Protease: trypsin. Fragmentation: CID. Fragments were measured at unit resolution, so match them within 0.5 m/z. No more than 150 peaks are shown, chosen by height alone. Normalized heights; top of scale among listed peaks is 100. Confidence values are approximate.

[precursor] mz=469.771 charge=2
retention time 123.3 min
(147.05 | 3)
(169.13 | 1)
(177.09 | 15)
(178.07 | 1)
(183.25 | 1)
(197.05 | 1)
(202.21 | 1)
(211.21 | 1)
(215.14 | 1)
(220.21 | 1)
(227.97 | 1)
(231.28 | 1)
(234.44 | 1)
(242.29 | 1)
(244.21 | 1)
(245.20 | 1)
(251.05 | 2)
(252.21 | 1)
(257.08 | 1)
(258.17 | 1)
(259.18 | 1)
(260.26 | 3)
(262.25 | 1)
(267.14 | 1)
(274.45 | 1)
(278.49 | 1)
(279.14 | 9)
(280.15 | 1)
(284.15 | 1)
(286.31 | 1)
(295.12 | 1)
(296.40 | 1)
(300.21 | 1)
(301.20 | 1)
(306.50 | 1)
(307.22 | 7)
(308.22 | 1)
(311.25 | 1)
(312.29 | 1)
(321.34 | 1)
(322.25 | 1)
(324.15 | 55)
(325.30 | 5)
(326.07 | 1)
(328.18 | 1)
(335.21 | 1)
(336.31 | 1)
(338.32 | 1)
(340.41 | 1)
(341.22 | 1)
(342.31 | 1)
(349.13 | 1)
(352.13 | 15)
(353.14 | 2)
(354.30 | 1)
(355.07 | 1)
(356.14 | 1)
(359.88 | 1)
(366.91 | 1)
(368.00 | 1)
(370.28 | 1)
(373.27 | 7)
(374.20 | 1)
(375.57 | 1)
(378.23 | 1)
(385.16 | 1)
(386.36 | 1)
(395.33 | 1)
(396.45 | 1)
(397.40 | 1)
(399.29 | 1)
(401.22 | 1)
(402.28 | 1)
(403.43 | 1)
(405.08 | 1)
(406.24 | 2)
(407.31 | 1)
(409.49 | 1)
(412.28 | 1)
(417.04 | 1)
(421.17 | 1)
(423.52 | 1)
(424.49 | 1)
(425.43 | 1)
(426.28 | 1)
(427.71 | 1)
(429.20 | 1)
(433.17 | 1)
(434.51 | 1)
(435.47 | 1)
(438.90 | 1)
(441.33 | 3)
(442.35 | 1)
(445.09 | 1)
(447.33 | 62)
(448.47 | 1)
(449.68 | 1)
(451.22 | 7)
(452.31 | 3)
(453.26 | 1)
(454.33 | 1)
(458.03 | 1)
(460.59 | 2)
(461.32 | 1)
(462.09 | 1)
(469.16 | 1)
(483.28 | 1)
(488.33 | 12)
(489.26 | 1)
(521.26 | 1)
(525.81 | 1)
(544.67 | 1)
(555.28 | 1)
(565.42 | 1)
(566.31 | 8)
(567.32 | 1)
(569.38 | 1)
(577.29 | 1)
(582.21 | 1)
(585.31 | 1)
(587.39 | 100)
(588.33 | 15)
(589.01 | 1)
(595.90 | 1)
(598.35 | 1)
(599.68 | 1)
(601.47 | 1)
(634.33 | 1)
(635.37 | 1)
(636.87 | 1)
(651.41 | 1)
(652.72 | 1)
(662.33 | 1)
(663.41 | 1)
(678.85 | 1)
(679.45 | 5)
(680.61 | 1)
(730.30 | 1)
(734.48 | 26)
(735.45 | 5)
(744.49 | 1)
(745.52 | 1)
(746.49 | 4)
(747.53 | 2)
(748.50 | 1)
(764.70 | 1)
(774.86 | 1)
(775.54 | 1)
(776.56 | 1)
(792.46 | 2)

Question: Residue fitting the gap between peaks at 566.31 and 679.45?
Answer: gap=113.14; residue=leucine or isoleucine (L/I); residue mass=113.08

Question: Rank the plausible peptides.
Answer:
1) [Carbamidomethyl]-FFVDIIK (prob. 85%)
2) none of these (prob. 15%)

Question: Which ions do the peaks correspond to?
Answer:
147.05,y1
260.26,y2
373.27,y3
488.33,y4
587.39,y5
734.48,y6
352.13,b2
451.22,b3
566.31,b4
679.45,b5
177.09,a1
324.15,a2
353.14,b2 13C
374.20,y3 13C
489.26,y4 13C
567.32,b4 13C
588.33,y5 13C
680.61,b5 13C
735.45,y6 13C

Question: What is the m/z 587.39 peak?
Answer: The ion observed at m/z 587.39 is y5. It represents the last 5 residues (VDIIK), charge 1+.

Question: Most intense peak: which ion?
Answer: The signal at m/z 587.39 is annotated y5: the last 5 residues (VDIIK), charge 1+.

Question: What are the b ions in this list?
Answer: b2, b3, b4 and b5.

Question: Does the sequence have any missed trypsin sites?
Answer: No.